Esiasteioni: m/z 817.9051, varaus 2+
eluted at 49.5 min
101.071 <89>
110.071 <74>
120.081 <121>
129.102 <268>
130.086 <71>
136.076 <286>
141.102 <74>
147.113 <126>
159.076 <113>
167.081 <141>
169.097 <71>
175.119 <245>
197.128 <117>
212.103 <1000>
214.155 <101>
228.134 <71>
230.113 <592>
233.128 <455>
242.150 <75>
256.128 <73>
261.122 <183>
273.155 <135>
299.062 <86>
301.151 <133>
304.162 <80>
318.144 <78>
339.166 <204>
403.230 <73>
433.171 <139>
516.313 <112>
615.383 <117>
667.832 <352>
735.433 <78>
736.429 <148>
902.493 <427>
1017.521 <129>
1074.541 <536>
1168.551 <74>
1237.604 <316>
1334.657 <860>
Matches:
* ASAAPYGDGTEVLVER [99%]
Modified residues: none
Elemental formula: C70H111N19O26
Calculated mass: 1633.7948 Da
Precursor error: +0.5 ppm
Share of listed intensity explained: 77%
Backbone bonds with an ion: 12 of 15
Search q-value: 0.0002
From protein: SD19268p (Dmel\CG8778, A1Z934)
Residues: 26-41
Species: Drosophila melanogaster
Order not fixed by the main ion series: A1-S2, G9-E11
Fragment matches:
- Imm-Y, 136.08
- internal-AP-CO, 141.10
- b2+, 159.08
- internal-AP, 169.10
- y1+, 175.12
- b3-H2O+, 212.10
- b3+, 230.11
- internal-PY-CO, 233.13
- internal-PY, 261.12
- a4+, 273.16
- b4+, 301.15
- y2+, 304.16
- internal-PYG, 318.14
- y3+, 403.23
- internal-PYGD, 433.17
- y4+, 516.31
- y5+, 615.38
- y12++, 667.83
- y8+, 902.49
- y9+, 1017.52
- y10+, 1074.54
- y11+, 1237.60
- y12+, 1334.66

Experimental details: In terms of species, the sample is from Drosophila melanogaster. Digestion of the proteins employed trypsin. For these measurements the instrument was Q Exactive and fragmentation was done by HCD.